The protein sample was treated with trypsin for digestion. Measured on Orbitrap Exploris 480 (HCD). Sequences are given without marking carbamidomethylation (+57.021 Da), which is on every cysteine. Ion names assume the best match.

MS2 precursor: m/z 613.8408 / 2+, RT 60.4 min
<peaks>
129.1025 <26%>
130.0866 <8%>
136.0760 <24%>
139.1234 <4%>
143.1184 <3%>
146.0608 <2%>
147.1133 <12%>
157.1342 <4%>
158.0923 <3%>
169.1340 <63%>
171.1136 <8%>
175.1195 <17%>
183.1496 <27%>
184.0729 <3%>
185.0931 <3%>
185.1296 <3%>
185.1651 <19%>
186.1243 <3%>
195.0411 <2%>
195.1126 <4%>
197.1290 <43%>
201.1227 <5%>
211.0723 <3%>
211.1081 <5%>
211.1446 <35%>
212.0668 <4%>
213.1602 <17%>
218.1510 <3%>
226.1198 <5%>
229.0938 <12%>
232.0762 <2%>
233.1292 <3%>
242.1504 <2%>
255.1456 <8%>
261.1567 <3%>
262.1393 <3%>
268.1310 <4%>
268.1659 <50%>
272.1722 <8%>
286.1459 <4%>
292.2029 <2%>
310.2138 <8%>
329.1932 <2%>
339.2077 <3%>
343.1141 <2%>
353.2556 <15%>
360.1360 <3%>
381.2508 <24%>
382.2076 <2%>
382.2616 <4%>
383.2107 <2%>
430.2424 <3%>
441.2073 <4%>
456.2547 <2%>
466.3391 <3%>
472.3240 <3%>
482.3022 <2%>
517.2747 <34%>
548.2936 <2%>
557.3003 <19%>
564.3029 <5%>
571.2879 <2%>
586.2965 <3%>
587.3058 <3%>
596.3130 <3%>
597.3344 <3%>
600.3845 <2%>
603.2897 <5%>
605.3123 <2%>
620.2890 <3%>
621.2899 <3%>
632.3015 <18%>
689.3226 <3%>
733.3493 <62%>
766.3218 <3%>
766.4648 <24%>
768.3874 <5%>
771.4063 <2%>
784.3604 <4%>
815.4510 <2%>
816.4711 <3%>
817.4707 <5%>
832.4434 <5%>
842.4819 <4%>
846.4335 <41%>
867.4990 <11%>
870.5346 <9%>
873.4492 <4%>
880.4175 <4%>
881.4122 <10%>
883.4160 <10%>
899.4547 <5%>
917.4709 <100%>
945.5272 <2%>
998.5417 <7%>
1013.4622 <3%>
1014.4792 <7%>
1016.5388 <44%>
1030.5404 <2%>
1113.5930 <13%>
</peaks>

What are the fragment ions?
143.12: int. VA-CO
157.13: int. AI-CO
158.09: y1-NH3
169.13: int. PV-CO
171.11: int. VA
175.12: y1
183.15: a2
185.13: int. AI
197.13: int. PV
211.14: b2
255.15: y2-NH3
268.17: int. PVA
272.17: y2
292.20: b3-H2O
310.21: b3
353.26: a4
381.25: b4
430.24: y4
482.30: int. PVAIT
517.27: y5
548.29: y11-H2O^2
557.30: y11^2
632.30: y6
733.35: y7
846.43: y8
899.45: y9-H2O
917.47: y9
1016.54: y10
1113.59: y11

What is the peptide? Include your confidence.
1. IPVAITDSGTPR	99%